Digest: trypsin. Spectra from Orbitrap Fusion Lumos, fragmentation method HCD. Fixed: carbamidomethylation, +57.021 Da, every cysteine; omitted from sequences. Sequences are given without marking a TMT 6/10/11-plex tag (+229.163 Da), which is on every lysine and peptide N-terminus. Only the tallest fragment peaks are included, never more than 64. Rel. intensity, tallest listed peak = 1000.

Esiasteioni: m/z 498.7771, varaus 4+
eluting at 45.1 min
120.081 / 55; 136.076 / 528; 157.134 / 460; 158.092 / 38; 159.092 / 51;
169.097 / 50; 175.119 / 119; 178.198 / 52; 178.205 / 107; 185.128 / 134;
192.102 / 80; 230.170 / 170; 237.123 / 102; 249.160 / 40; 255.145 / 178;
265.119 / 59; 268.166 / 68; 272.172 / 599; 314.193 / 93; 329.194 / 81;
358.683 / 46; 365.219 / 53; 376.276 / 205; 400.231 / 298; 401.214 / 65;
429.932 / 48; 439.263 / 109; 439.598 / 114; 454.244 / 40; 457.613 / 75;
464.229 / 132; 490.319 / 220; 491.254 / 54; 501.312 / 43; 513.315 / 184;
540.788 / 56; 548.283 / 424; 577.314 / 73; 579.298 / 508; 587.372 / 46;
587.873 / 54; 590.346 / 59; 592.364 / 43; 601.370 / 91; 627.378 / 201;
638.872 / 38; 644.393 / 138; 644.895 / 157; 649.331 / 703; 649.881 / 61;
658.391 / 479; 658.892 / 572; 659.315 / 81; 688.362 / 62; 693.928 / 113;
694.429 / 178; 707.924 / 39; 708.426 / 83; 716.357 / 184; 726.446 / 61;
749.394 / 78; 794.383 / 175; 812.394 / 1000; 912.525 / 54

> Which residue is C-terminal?
Lysine, i.e. K.

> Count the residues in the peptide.
Number of residues: 13.

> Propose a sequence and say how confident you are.
YADHPPAVWVHNK 0.99

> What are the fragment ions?
Imm-Y 136.076, Imm-W 159.092, intact tag 230.170, int PAV 268.166, y3(2+) 314.193, b4(2+) 358.683, int PPAV 365.219, y1 376.276, int PAVW 454.244, y2 490.319, b7(2+) 491.254, b8(2+) 540.788, b3 579.298, y8(2+) 590.346, y3 627.378, y9(2+) 638.872, a4 688.362, b4 716.357, y4 726.446, y5 912.525

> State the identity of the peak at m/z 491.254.
The signal at m/z 491.254 is annotated b7(2+): the first 7 residues (YADHPPA), charge 2+.

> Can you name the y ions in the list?
y1, y2, y3, y4, y5, y8 and y9.

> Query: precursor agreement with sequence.
Taking 498.7769 as the calculated m/z, the error equals +0.5 ppm.

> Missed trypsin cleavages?
No missed sites.